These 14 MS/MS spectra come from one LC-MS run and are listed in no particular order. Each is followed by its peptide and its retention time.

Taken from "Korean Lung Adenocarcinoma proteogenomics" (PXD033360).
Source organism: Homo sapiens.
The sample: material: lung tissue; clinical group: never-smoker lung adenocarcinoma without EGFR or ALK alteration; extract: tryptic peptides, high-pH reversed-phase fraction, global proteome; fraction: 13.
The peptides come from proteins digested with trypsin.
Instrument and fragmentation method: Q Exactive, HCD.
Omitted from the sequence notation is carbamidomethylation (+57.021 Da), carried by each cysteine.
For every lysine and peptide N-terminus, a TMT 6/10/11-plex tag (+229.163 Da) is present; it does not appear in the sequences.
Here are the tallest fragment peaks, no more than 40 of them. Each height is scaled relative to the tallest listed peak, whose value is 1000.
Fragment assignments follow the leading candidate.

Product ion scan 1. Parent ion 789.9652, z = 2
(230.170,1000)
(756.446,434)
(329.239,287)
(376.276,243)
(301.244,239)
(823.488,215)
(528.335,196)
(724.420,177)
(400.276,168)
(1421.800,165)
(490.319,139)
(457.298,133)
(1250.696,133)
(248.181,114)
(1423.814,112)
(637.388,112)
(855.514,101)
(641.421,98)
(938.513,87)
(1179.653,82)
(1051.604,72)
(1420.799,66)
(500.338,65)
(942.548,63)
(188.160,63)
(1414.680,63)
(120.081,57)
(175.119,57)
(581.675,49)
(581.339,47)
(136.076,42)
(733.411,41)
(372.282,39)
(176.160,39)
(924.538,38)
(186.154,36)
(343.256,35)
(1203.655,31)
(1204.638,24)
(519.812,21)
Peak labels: 376.276 y1, 490.319 y2, 637.388 y3, 724.420 y4, 823.488 y5, 938.513 y6, 1051.604 y7, 1179.653 y9, 1250.696 y10, 329.239 b1, 400.276 b2, 457.298 b3, 528.335 b4, 641.421 b5, 756.446 b6, 855.514 b7, 942.548 b8, 1203.655 b10, 924.538 b8-18, 301.244 a1, 372.282 a2, 500.338 a4, 120.081 immonium F, 230.170 whole tag
Rank 1: VAGALDVSFNK
Reliability: 99%
tR = 153.6 min

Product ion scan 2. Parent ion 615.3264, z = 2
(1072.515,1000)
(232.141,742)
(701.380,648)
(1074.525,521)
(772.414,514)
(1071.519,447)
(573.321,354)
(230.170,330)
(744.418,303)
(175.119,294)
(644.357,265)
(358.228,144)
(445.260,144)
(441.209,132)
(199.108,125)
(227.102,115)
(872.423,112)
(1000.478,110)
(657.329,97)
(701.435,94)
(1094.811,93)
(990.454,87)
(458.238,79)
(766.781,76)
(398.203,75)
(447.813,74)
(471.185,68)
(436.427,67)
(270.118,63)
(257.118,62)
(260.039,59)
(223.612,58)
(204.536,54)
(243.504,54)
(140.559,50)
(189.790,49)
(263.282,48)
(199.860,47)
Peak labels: 175.119 y1, 232.141 y2, 458.238 y4, 657.329 y7, 872.423 y9, 358.228 b2, 445.260 b3, 573.321 b4, 644.357 b5, 701.380 b6, 772.414 b7, 441.209 y4-17, 744.418 a7, 199.108 int(PQ[+0.9840]-28), 227.102 int(PQ[+0.9840]), 230.170 whole tag
Rank 1: GASQAGAPQ[+0.9840]GR
Reliability: 98%
tR = 67.7 min

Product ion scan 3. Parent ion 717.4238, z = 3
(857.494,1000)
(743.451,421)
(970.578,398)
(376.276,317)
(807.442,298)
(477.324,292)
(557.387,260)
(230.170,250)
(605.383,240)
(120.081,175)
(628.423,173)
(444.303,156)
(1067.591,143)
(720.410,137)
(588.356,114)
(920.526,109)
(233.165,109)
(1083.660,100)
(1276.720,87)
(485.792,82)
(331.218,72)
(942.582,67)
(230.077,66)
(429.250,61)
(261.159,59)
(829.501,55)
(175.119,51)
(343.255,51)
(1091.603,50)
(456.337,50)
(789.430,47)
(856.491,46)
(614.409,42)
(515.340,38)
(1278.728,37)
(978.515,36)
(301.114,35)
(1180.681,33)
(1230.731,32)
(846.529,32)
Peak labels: 376.276 y1, 477.324 y2, 605.383 y3, 720.410 y4, 807.442 y5, 920.526 y6, 1067.591 y7, 1180.681 y8, 331.218 b1, 444.303 b2, 557.387 b3, 628.423 b4, 743.451 b5, 857.494 b6, 970.578 b7, 1083.660 b8, 1230.731 b9, 588.356 y3-17, 789.430 y5-18, 829.501 a6, 942.582 a7, 230.077 int(DN), 233.165 int(IF-28), 261.159 int(IF), 301.114 int(ADN), 120.081 immonium F, 230.170 whole tag
Rank 1: TIIADNIIFLSDQTK
Reliability: 99%
tR = 172.3 min

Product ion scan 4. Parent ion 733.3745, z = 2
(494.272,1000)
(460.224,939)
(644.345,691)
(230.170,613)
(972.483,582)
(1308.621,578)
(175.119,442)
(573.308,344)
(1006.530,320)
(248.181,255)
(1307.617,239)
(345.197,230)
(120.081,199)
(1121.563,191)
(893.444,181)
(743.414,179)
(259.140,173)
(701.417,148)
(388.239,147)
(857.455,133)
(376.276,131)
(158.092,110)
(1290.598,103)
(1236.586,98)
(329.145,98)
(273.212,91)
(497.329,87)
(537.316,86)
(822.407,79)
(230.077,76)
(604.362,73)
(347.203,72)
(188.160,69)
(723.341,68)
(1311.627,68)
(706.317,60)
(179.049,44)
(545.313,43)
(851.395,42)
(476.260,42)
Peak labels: 175.119 y1, 347.203 y3, 494.272 y4, 723.341 y6, 822.407 y7, 893.444 y8, 1006.530 y9, 1121.563 y10, 345.197 b1, 460.224 b2, 573.308 b3, 644.345 b4, 743.414 b5, 857.455 b6, 972.483 b7, 158.092 y1-17, 259.140 y2-17, 476.260 y4-18, 706.317 y6-17, 545.313 a3, 230.077 int(ND), 329.145 int(VND), 120.081 immonium F, 230.170 whole tag
Rank 1: DDIAVNDFATR
Reliability: 99%
tR = 135.1 min

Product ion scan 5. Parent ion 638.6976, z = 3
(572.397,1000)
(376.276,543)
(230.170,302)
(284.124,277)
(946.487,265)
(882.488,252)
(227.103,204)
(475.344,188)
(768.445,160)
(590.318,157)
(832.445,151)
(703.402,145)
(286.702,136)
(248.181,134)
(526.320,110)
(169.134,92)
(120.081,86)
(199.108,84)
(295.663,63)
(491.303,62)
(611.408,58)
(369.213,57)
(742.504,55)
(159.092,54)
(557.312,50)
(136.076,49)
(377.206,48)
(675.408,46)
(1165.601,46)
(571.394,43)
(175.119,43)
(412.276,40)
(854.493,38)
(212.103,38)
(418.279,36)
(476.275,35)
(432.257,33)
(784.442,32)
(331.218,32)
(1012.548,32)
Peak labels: 376.276 y1, 475.344 y2, 572.397 y3, 286.702 y3^2, 742.504 y5, 377.206 b1, 476.275 b2, 590.318 b3, 703.402 b4, 832.445 b5, 946.487 b6, 412.276 b2-64, 526.320 b3-64, 768.445 b5-64, 882.488 b6-64, 1165.601 b9-64, 675.408 a4, 199.108 int(PE-28), 212.103 int(NP), 227.103 int(PE), 284.124 int(PEG), 230.170 whole tag
Rank 1: M[+15.9949]VNIENPEGIPVK
Reliability: 99%
tR = 144.5 min

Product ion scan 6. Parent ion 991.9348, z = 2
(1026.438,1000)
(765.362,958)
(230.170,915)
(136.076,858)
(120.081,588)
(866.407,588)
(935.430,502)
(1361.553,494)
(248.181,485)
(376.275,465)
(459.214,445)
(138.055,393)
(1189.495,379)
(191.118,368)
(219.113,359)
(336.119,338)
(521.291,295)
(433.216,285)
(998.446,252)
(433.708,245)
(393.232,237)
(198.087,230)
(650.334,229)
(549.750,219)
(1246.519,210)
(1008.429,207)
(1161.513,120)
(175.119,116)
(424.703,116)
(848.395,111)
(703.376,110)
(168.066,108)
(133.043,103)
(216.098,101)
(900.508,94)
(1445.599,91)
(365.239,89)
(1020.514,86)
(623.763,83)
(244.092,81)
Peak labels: 393.232 b1, 521.291 b2, 650.334 b3, 765.362 b4, 866.407 b5, 1026.438 b6, 1189.495 b7, 1246.519 b8, 1361.553 b9, 848.395 b5-18, 1008.429 b6-18, 365.239 a1, 998.446 a6, 1161.513 a7, 191.118 int(AF-28), 198.087 int(AGS-18), 216.098 int(AGS), 219.113 int(AF), 244.092 int(GDA), 336.119 int(YGD), 120.081 immonium F, 133.043 immonium C(cam), 136.076 immonium Y, 230.170 whole tag
Rank 1: YQEDTCYGDAGSAFAV
Reliability: 99%
tR = 161.7 min

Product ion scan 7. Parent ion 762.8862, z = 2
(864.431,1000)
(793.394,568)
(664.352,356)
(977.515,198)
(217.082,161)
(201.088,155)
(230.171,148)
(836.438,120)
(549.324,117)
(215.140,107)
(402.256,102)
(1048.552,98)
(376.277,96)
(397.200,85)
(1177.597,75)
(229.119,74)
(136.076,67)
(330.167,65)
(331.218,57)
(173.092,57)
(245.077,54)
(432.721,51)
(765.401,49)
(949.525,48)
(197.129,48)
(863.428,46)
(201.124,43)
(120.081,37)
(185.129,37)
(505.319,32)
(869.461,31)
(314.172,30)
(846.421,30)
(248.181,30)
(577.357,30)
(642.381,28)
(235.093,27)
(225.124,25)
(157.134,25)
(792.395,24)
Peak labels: 235.093 y2, 331.218 b1, 402.256 b2, 549.324 b3, 664.352 b4, 793.394 b5, 864.431 b6, 977.515 b7, 1048.552 b8, 1177.597 b9, 217.082 y2-18, 330.167 y3-18, 846.421 b6-18, 765.401 a5, 836.438 a6, 949.525 a7, 157.134 int(AI-28), 173.092 int(EA-28), 185.129 int(AI), 201.088 int(EA), 201.124 int(LD-28), 229.119 int(LD), 245.077 int(DE), 314.172 int(EAI), 120.081 immonium F, 230.171 whole tag
Rank 1: TAFDEAIAELDT
Reliability: 99%
tR = 177.8 min

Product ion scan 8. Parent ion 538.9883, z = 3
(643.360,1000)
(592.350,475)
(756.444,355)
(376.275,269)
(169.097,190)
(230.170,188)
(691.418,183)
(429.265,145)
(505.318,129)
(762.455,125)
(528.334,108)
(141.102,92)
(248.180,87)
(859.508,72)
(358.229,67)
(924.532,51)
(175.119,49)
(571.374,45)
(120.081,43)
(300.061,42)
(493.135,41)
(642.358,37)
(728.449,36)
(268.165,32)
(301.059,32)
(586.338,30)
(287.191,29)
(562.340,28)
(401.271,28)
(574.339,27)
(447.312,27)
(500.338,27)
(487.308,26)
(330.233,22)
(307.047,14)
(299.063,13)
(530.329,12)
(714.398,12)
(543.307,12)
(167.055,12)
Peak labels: 376.275 y1, 505.318 y2, 592.350 y3, 691.418 y4, 762.455 y5, 859.508 y6, 287.191 b1, 358.229 b2, 429.265 b3, 528.334 b4, 643.360 b5, 756.444 b6, 924.532 b8, 487.308 y2-18, 574.339 y3-18, 330.233 a2, 401.271 a3, 500.338 a4, 728.449 a6, 141.102 int(PA-28), 169.097 int(PA), 268.165 int(PAV), 230.170 whole tag
Rank 1: GAAVDLPAVSEK
Reliability: 99%
tR = 139.0 min

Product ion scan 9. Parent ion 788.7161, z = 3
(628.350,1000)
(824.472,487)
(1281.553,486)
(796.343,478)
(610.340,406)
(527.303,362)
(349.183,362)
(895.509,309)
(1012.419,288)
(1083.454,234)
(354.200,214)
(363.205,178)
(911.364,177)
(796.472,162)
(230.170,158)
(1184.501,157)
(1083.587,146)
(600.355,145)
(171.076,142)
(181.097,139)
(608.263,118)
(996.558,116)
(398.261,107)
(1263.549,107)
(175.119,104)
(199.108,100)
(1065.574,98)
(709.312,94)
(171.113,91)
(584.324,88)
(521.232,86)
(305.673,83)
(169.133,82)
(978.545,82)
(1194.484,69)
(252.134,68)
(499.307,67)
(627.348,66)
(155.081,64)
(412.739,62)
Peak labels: 175.119 y1, 349.183 y3, 521.232 y5, 608.263 y6, 709.312 y7, 796.343 y8, 911.364 y9, 1012.419 y10, 1083.454 y11, 1184.501 y12, 1281.553 y13, 398.261 b2, 527.303 b3, 628.350 b4, 824.472 b6, 895.509 b7, 996.558 b8, 1083.587 b9, 1263.549 y13-18, 610.340 b4-18, 978.545 b8-18, 1065.574 b9-18, 499.307 a3, 600.355 a4, 796.472 a6, 171.113 int(VA), 181.097 int(TP-18), 199.108 int(TP), 230.170 whole tag
Rank 1: PAETPVATSPTATDSTSGDSSR
Reliability: 99%
tR = 105.8 min

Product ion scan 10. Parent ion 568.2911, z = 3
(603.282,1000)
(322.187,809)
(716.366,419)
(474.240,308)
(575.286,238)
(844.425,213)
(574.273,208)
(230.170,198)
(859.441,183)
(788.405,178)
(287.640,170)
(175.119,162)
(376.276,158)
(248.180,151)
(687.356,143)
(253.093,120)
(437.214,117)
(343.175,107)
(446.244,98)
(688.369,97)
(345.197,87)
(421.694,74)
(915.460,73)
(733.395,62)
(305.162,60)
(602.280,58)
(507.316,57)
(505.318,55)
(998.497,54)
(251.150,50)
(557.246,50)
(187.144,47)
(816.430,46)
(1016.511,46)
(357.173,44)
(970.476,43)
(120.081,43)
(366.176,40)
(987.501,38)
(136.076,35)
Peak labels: 175.119 y1, 322.187 y2, 437.214 y3, 574.273 y4, 287.640 y4^2, 687.356 y5, 788.405 y6, 859.441 y7, 987.501 y8, 345.197 b1, 474.240 b2, 603.282 b3, 716.366 b4, 844.425 b5, 915.460 b6, 1016.511 b7, 305.162 y2-17, 557.246 y4-17, 970.476 y8-17, 998.497 b7-18, 446.244 a2, 575.286 a3, 688.369 a4, 816.430 a5, 251.150 int(LH), 253.093 int(HD), 366.176 int(LHD), 120.081 immonium F, 230.170 whole tag
Rank 1: DEELQATLHDFR
Reliability: 99%
tR = 140.2 min

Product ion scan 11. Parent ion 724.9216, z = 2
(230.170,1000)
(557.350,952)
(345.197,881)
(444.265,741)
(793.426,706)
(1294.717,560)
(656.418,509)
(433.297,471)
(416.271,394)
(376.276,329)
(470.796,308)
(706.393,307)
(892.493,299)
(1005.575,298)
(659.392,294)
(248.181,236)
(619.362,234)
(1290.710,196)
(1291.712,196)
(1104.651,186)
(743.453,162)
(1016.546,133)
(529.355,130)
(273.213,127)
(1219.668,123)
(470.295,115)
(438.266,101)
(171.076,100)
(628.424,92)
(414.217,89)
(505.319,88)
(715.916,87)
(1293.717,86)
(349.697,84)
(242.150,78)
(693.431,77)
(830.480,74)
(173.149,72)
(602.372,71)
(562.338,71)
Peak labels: 376.276 y1, 433.297 y2, 562.338 y3, 619.362 y4, 706.393 y5, 793.426 y6, 892.493 y7, 1005.575 y8, 1104.651 y9, 345.197 b1, 444.265 b2, 557.350 b3, 656.418 b4, 743.453 b5, 830.480 b6, 1016.546 b8, 416.271 a2, 529.355 a3, 628.424 a4, 715.916 p-18^2, 230.170 whole tag
Rank 1: DVLVSSGEGK
Reliability: 99%
tR = 120.7 min

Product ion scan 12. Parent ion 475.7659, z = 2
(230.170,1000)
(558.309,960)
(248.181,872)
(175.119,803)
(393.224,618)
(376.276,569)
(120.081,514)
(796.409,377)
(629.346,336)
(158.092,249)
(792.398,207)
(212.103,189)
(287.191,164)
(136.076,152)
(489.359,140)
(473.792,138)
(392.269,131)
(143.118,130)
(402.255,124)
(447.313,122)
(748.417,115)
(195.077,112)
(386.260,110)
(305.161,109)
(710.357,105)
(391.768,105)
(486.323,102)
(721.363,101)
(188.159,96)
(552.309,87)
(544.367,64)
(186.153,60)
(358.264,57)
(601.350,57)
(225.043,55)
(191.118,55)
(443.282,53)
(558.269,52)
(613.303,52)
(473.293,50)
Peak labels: 175.119 y1, 393.224 y3, 287.191 b1, 386.260 b2, 443.282 b3, 558.309 b4, 629.346 b5, 158.092 y1-17, 305.161 y2-17, 358.264 a2, 601.350 a5, 120.081 immonium F, 230.170 whole tag
Rank 1: GVGDAFR
Reliability: 98%
tR = 107.9 min

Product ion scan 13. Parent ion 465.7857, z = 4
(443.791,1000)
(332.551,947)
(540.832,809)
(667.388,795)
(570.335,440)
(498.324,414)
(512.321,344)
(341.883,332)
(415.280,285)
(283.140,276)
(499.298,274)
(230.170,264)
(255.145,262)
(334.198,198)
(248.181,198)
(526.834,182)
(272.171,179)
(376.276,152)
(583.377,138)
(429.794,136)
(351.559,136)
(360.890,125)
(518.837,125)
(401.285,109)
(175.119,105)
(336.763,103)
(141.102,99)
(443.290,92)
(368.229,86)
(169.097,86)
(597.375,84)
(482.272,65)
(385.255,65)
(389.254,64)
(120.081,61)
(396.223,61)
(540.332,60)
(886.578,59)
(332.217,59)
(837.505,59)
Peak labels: 175.119 y1, 272.171 y2, 385.255 y3, 499.298 y4, 570.335 y5, 667.388 y6, 334.198 y6^2, 415.280 b3^2, 886.578 b4, 443.791 b4^2, 512.321 b5^2, 341.883 b5^3, 540.832 b6^2, 360.890 b6^3, 597.375 b7^2, 255.145 y2-17, 368.229 y3-17, 482.272 y4-17, 141.102 int(PA-28), 169.097 int(PA), 283.140 int(PAN), 396.223 int(LPAN), 230.170 whole tag
Rank 1: KLEGHGLPANLPR
Reliability: 99%
tR = 111.0 min

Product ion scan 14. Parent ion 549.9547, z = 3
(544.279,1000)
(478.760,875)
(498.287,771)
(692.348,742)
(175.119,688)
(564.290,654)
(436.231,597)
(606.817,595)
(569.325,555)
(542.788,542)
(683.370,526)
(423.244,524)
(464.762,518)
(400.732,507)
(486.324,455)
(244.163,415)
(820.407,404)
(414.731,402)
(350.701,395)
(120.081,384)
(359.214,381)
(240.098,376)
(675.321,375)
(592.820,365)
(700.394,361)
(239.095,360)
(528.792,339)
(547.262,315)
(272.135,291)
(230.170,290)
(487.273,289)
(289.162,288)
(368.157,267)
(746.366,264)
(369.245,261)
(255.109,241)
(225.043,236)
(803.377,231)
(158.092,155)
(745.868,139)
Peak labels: 175.119 y1, 289.162 y2, 436.231 y3, 564.290 y4, 692.348 y5, 820.407 y6, 700.394 b4, 350.701 b4^2, 414.731 b5^2, 478.760 b6^2, 542.788 b7^2, 606.817 b8^2, 158.092 y1-17, 272.135 y2-17, 547.262 y4-17, 675.321 y5-17, 803.377 y6-17, 498.287 b2-17, 569.325 b3-17, 683.370 b4-17, 544.279 p-17^3, 120.081 immonium F, 230.170 whole tag
Rank 1: REANQQQQFNR
Reliability: 99%
tR = 67.1 min